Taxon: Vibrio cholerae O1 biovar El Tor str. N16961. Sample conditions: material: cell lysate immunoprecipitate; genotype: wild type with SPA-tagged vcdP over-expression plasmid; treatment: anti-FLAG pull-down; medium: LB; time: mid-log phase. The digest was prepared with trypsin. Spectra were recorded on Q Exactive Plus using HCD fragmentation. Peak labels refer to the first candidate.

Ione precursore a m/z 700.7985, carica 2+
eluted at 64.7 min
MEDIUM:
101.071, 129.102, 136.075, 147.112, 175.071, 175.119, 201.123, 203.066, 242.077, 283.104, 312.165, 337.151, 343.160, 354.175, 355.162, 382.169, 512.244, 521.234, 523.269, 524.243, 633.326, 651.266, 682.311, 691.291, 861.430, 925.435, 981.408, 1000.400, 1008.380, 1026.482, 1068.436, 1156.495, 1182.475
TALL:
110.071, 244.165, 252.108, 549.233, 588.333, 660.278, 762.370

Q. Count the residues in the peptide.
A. Peptide length = 12 residues.

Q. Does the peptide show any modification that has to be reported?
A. Yes. To be listed: oxidation on M9.

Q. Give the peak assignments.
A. y1+ at 147.11; y2+ at 244.17; y5+ at 633.33; y6+ at 762.37; y7+ at 925.44; y8+ at 1026.48; b2+ at 203.07; y1-H2O+ at 129.10; y7-CH4SO+ at 861.43; b3-H2O+ at 242.08; a2+ at 175.07; immonium Y at 136.08

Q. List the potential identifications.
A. DSGDTYEEM[Oxidation]IPK
Chance of being right: 0.99

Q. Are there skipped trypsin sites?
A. No site was missed.